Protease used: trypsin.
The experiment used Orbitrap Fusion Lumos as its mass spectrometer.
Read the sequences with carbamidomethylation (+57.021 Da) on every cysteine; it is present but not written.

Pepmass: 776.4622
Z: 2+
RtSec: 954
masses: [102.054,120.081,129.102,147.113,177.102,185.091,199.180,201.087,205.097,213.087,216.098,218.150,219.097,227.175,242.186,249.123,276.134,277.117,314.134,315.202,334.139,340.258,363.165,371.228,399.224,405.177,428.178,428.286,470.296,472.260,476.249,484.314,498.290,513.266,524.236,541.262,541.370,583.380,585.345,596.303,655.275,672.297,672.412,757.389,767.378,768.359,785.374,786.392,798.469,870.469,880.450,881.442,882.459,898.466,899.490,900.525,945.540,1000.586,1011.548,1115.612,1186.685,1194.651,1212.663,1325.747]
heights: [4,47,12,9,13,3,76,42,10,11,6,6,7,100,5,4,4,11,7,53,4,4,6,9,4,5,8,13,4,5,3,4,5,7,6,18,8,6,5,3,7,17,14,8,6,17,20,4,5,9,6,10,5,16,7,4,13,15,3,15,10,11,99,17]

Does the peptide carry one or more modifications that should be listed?
No, none.

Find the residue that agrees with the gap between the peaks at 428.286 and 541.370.
Delta = 113.084; match: leucine or isoleucine (L/I) (residue mass 113.084).

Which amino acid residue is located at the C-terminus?
Lysine, i.e. K.

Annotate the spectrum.
y1-H2O = 129.102, y1 = 147.113, internal PD-CO = 185.091, a2 = 199.180, internal PD = 213.087, internal TN = 216.098, y2 = 218.150, b2 = 227.175, internal PDT = 314.134, y3 = 315.202, b3 = 340.258, internal PDTN = 428.178, y4 = 428.286, internal NLML = 472.260, internal PDTNL = 541.262, y5 = 541.370, internal PDTNLM = 672.297, y6 = 672.412, y9 = 1000.586, b9 = 1011.548, y10 = 1115.612, y11-H2O = 1194.651, y11 = 1212.663, y12 = 1325.747

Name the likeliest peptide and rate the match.
ILLPDTNLMLLPAK
Certainty: 99%
Not ruled out: n/a

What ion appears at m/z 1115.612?
The m/z 1115.612 peak is y10, meaning the last 10 residues (DTNLMLLPAK), charge 1+.

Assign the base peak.
m/z 227.175 = b2; the first 2 residues (IL), charge 1+.